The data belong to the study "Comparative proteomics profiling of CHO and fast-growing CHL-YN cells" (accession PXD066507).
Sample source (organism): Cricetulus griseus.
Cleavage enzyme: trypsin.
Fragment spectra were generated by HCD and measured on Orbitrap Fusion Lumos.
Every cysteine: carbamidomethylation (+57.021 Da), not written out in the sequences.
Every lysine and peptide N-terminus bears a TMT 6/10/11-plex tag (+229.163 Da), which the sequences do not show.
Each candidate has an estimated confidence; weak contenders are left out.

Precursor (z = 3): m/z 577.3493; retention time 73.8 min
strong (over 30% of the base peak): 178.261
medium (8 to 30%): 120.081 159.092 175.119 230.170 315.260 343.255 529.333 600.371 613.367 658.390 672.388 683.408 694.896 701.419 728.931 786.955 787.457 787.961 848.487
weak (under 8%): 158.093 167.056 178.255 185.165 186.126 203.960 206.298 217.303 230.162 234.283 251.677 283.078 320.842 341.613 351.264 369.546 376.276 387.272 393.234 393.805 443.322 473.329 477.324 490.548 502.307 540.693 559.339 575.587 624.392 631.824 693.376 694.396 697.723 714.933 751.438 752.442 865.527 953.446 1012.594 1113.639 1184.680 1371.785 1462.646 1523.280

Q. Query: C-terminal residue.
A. Residue: arginine (R).

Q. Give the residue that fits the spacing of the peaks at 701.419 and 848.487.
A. Spacing 147.068 -> phenylalanine (F), residue mass 147.068.

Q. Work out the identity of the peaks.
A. y1 +R at 175.119; y3 +LV at 387.272; y5 +PE at 613.367; y11++ at 694.396; b1 +I at 343.255; b2 +W at 529.333; b3 +A at 600.371; b4 +T at 701.419; b5 +F at 848.487; b7++ +LR at 559.339; b9++ +PE at 672.388; b10++ +L at 728.931; y1-NH3 at 158.093; y6-NH3 at 752.442; y7-NH3 at 865.527; y8-NH3 at 1012.594; y9-NH3 at 1113.639; y10-NH3 at 1184.680; b4-H2O at 683.408; a1 at 315.260; immonium F at 120.081; immonium W at 159.092; cleaved tag at 230.170; y11++ iso1 at 694.896

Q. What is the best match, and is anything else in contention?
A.
* IWATFLRPELVR, 0.99